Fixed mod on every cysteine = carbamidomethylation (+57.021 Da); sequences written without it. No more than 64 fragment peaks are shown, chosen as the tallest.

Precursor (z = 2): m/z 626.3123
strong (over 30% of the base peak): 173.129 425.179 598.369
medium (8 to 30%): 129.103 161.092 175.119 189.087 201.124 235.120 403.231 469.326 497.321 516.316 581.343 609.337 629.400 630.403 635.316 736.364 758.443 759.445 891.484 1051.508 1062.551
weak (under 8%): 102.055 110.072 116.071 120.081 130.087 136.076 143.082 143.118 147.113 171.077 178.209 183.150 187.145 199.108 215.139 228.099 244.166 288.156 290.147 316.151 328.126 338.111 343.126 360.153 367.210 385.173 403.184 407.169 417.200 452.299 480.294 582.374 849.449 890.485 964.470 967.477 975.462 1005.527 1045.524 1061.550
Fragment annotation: 328.126 [y3] | 425.179 [y4] | 635.316 [y6] | 736.364 [y7] | 849.449 [y8] | 964.470 [y9] | 1051.508 [y10] | 201.124 [b2] | 288.156 [b3] | 403.184 [b4] | 407.169 [y4-H2O] | 385.173 [b4-H2O] | 173.129 [a2] | 316.151 [ISD internal] | 417.200 [SDIT internal] | 110.072 [immonium H]
Proposed sequence: SISDITPIPHN(deam)G
Assignment confidence: 0.99
PTMs: deamidation on N11
Formula: C54H86N14O20
Monoisotopic mass: 1250.6143 Da
Intensity explained: 31%
Bond coverage: 7 of 11
Precursor neutral mass: 1250.610 Da

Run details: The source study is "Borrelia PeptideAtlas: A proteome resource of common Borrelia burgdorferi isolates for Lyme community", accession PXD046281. Source species: Borreliella burgdorferi. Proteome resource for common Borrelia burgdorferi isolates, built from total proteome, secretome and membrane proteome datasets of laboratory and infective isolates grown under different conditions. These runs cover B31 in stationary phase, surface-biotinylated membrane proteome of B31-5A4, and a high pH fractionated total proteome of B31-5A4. Experimental condition: run type: fraction series; strain: B31-5A4; extract: total proteome, high pH reversed-phase fractionation; fraction: fraction 11.